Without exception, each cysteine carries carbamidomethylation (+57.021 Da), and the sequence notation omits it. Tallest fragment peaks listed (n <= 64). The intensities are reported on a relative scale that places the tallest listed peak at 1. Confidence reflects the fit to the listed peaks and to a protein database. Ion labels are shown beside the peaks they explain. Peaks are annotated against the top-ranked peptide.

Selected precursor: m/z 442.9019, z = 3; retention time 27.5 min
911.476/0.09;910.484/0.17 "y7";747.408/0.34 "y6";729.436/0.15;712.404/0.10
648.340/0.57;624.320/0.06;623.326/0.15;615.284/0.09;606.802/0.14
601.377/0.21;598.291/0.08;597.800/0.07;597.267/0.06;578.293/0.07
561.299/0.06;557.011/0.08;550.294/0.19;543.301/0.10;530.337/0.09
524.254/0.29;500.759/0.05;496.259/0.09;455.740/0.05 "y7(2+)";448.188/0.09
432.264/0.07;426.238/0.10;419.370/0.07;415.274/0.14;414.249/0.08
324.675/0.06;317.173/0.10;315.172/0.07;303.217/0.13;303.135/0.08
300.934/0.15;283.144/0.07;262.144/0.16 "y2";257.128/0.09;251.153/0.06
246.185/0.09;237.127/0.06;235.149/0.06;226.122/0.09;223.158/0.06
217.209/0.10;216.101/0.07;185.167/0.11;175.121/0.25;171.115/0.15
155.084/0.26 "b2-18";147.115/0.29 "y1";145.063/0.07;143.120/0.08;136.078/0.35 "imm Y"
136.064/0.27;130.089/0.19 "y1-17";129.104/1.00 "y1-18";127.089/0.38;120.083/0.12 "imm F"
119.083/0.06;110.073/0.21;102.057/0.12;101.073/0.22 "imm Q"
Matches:
#1 ATMLYQLPFN[Deamidated]K - 0.50
Neutral mass: 1325.684 Da

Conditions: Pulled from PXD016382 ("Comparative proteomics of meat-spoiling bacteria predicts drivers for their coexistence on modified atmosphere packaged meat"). Sample conditions: material: bacterial cells; medium: meat simulation medium; time: exponential growth phase. Digestion of the proteins employed trypsin. Fragment spectra were generated by HCD and measured on Q Exactive HF-X.